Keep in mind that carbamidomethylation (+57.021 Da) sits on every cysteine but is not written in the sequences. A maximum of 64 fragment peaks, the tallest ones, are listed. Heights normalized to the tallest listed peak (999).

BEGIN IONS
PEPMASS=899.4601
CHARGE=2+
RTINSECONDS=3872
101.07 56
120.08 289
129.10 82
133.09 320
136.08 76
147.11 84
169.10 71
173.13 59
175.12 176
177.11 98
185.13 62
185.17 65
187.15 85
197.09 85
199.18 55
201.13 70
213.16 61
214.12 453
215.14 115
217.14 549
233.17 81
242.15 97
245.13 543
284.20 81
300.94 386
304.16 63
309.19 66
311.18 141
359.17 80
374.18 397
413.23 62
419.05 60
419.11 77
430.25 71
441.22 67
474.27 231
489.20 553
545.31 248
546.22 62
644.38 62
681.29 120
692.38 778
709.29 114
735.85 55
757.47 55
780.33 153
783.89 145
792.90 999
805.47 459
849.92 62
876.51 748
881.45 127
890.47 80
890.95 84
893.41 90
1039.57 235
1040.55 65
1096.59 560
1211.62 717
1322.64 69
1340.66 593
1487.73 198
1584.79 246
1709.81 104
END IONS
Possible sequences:
1) VNPFEN[Deamidated]GYAIFAGLER (99%)
Calculated mass: 1796.8733 Da
Precursor error: +18.0 ppm
Intensity explained: 77%
Bond coverage: 14 of 15
Protein's organism: Carnobacterium maltaromaticum
Order taken from the database: G13-L14
Peak annotations:
y_1 +R 175.12
y_2 +E 304.16
y_4 +GL 474.27
y_5 +A 545.31
y_6 +F 692.38
y_7 +I 805.47
y_8 +A 876.51
y_9 +Y 1039.57
y_10 +G 1096.59
y_11 +N[Deamidated] 1211.62
y_12 +E 1340.66
y_13 +F 1487.73
y_14 +P 1584.79
y_14(2+) 792.90
y_15(2+) +N 849.92
b_2 +VN 214.12
b_3 +P 311.18
y_12-18 1322.64
y_14-18(2+) 783.89
b_2-17 197.09
b_4-17 441.22
internal-AI 185.13
internal-PF-28 217.14
internal-AGL 242.15
internal-PF 245.13
internal-NPF 359.17
internal-PFE 374.18
internal-PFEN[Deamidated] 489.20
internal-PFEN[Deamidated]G 546.22
internal-PFEN[Deamidated]GY 709.29
immonium F 120.08
immonium Y 136.08

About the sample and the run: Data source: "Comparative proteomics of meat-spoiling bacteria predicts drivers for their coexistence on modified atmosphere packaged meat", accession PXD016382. Recorded for this sample: material: bacterial cells; medium: meat simulation medium; time: exponential growth phase. The protease here was trypsin. MS2 spectra: HCD, acquired on Q Exactive HF-X.